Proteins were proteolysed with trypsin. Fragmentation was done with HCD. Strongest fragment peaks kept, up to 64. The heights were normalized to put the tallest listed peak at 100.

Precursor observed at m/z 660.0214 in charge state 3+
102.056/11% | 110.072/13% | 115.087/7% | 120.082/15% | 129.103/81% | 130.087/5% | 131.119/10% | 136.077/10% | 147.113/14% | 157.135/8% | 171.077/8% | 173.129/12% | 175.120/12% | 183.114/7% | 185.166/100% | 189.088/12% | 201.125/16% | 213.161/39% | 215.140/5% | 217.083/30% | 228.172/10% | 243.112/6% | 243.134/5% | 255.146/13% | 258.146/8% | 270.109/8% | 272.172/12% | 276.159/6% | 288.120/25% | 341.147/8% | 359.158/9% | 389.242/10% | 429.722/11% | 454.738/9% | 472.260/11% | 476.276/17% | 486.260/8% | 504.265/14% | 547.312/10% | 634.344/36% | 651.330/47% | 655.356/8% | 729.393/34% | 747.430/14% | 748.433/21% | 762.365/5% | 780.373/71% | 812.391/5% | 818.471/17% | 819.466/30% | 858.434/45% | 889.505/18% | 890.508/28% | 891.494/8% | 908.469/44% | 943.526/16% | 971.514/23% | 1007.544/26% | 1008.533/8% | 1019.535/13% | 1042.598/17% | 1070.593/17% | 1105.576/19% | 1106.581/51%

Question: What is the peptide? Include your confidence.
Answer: RKEVTDEIVKEFMTPR
Assignment confidence: 99%

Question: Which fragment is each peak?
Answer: 175.120 y1, 272.172 y2, 504.265 y4, 651.330 y5, 780.373 y6, 908.469 y7, 454.738 y7 2+, 1007.544 y8, 729.393 b6, 858.434 b7, 429.722 b7 2+, 971.514 b8, 486.260 b8 2+, 1070.593 b9, 255.146 y2-NH3, 762.365 y6-H2O, 655.356 b11-H2O 2+, 943.526 a8, 1042.598 a9, 102.056 imm. E, 120.082 imm. F